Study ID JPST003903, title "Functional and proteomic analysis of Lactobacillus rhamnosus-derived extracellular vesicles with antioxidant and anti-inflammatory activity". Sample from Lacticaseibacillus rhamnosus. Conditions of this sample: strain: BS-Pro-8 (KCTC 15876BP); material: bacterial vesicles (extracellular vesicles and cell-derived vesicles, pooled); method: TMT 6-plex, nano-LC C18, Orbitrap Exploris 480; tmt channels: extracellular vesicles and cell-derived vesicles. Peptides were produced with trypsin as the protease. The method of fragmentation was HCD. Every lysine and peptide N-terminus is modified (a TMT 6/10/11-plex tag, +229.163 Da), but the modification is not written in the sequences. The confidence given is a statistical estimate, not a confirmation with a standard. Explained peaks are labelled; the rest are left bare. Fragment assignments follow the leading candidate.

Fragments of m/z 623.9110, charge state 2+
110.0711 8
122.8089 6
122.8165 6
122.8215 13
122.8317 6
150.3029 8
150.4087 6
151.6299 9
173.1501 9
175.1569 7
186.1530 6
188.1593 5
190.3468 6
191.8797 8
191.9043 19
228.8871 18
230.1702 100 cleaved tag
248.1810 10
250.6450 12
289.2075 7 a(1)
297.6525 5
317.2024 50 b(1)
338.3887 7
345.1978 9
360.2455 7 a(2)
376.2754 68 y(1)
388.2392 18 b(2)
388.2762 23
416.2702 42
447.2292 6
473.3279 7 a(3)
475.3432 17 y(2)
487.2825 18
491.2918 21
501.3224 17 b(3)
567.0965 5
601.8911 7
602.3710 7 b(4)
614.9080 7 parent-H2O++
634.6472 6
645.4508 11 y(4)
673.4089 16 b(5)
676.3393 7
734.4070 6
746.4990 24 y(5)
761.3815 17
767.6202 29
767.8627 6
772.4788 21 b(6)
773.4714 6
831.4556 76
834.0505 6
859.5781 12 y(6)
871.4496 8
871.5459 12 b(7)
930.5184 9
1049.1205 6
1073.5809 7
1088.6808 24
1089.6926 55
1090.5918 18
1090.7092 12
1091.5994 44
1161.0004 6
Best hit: SAITAVVK
Match confidence: almost certain, 99%
Chemical formula: C51[13C]8H105N11[15N]2O15
Explained intensity: 38%
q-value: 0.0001
Neutral mass: 1245.807 Da
Order taken from the database: none